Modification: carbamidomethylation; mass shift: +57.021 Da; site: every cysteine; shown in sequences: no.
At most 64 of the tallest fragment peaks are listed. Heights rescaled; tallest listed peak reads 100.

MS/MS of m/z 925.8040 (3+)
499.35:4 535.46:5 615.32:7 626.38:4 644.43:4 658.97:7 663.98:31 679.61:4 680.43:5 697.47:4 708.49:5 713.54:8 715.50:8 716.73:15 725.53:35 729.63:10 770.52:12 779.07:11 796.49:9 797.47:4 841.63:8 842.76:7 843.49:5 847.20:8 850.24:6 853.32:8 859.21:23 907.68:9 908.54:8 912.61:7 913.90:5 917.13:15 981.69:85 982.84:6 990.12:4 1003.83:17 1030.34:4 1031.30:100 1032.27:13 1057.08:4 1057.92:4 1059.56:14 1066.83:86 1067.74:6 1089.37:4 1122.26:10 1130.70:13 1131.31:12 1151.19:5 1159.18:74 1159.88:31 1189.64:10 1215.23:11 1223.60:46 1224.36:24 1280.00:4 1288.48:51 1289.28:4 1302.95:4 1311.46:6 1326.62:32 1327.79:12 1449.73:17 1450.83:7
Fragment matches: 499.35 y4 | 841.63 y8 | 912.61 y9 +A | 1059.56 y10 +F | 615.32 y12(2+) +GI | 1326.62 y13 +P | 663.98 y13(2+) | 907.68 b8 | 1449.73 b13 | 725.53 b13(2+) | 859.21 b16(2+) +PGI | 1003.83 b19(2+) +FAA | 1311.46 b25(2+) | 713.54 y14(2+) or y6 | 716.73 b13-18(2+) or b13-17(2+) | 770.52 y7 or y15(2+) | 1327.79 y13 iso1 | 1450.83 b13 iso1
Best hit: GEIVIDR[+10.0083]NNNTNVPGIFAAGDVTDQK[+8.0142] (prob. 0.90)
Mods: a heavy SILAC label on R7 and a heavy SILAC label on K26
Formula: C105[13C]12H189N29[15N]6O42
Mass error: -1.9 ppm
Explained intensity: 26%
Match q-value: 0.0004
Measured neutral mass: 2774.390 Da

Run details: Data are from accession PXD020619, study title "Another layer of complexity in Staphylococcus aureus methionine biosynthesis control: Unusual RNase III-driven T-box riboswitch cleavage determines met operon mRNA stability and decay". The sample was sourced from Staphylococcus aureus subsp. aureus str. Newman. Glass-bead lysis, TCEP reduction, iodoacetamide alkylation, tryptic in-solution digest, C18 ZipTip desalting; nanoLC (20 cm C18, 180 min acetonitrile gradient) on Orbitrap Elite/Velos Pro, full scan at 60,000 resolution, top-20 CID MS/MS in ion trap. The digestion used trypsin. The peptide ions were fragmented by CID. Fragments were measured at unit resolution, so match them within 0.5 m/z.